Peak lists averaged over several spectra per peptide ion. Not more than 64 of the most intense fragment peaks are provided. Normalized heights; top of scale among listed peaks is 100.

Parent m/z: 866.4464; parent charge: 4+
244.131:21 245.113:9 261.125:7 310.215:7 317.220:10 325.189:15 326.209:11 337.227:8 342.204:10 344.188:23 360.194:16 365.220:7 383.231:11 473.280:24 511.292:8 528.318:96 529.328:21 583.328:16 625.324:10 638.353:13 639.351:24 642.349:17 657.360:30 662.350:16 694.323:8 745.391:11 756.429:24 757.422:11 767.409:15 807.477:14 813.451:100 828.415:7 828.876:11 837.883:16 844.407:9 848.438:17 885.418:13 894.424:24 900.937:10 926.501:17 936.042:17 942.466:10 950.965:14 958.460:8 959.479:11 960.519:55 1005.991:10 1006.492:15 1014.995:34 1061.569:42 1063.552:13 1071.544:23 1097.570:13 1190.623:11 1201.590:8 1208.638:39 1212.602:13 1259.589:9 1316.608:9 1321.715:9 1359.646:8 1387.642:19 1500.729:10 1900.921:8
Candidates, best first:
- LDLSNVADTEEDRDTLLQLLFTFGVEPNIGK | 99%
Molecular formula: C153H244N38O53 | Theoretical neutral mass: 3461.7566 Da | Explained intensity: 62% | Bond coverage: 16 of 30 | Protein match: Elongation factor P--(R)-beta-lysine ligase (epmA, P0A8N7) | Residues: 176-206
Interpreted peaks:
ion	m/z
y3	317.220
int PNI	325.189
b3	342.204
y5-NH3	511.292
y5	528.318
y5 M+1	529.328
b6-NH3	625.324
y6-H2O	639.351
b6	642.349
y6	657.360
y7	756.429
y7 M+1	757.422
y8	813.451
b8	828.415
b15-H2O^2+	828.876
b15^2+	837.883
b16-H2O^2+	885.418
b16^2+	894.424
b17^2+	950.965
y9	960.519
b18-H2O^2+	1005.991
b18-H2O^2+ M+1	1006.492
b18^2+	1014.995
y10	1061.569
b19^2+	1071.544
y11-H2O	1190.623
y11	1208.638
y12	1321.715
b17	1900.921

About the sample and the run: Sample from Escherichia coli. Fragmentation type: HCD.